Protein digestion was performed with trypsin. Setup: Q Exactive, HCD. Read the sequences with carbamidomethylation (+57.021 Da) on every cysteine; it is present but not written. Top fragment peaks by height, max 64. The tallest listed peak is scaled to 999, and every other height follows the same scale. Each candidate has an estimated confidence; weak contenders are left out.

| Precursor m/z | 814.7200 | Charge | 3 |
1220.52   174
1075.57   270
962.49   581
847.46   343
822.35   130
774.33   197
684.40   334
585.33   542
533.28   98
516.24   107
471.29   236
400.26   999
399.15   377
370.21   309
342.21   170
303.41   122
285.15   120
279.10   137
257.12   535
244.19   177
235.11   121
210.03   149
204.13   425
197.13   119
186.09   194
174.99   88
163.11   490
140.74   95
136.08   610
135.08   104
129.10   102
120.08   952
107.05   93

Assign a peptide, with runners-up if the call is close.
* AANLYSSDPDADFLDYVNAPVGK: high

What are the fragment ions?
imm. F (120.08), y1-H2O (129.10), imm. Y (136.08), int AN (186.09), int PV (197.13), y2 (204.13), b3 (257.12), int DY (279.10), int VNA (285.15), a4 (342.21), b4 (370.21), int DPDA (399.15), y4 (400.26), y5 (471.29), b5-NH3 (516.24), b5 (533.28), y6 (585.33), y7 (684.40), b8 (822.35), y8 (847.46), y9 (962.49), y10 (1075.57), b12 (1220.52)